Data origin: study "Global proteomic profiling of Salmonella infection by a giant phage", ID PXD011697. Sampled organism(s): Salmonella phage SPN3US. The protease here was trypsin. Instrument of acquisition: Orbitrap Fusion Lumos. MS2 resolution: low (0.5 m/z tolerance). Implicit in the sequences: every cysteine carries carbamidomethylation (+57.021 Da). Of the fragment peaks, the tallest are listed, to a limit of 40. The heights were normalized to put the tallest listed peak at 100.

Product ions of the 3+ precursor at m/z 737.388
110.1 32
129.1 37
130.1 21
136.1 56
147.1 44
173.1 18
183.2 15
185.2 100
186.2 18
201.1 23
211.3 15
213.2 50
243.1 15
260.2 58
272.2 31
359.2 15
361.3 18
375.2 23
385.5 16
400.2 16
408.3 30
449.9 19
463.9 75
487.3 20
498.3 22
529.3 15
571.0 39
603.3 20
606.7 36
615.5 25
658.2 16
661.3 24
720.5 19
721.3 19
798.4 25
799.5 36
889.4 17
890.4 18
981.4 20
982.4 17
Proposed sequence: RLVEYHQMTAPLIGYYQK
Certainty: 99%
Other possibilities: none
Molecular formula: C102H156N26O27S; Calculated mass: 2209.1354 Da; Share of listed intensity explained: 46%; Cleavages seen: 10 of 17; Order not shown by the fragments: R1-V3, T9-A10, P11-L12, G14-Q17
What each peak is:
110.1 32 immonium H
129.1 37 a1
130.1 21 n/a
136.1 56 immonium Y
147.1 44 y1
173.1 18 n/a
183.2 15 n/a
185.2 100 b3^2
186.2 18 n/a
201.1 23 n/a
211.3 15 n/a
213.2 50 n/a
243.1 15 n/a
260.2 58 n/a
272.2 31 n/a
359.2 15 n/a
361.3 18 n/a
375.2 23 n/a
385.5 16 n/a
400.2 16 b6^2
408.3 30 n/a
449.9 19 n/a
463.9 75 b7^2
487.3 20 n/a
498.3 22 b4
529.3 15 b8^2
571.0 39 n/a
603.3 20 n/a
606.7 36 n/a
615.5 25 b10^2
658.2 16 y5
661.3 24 b5
720.5 19 b12^2
721.3 19 n/a
798.4 25 b6
799.5 36 n/a
889.4 17 n/a
890.4 18 n/a
981.4 20 y8
982.4 17 n/a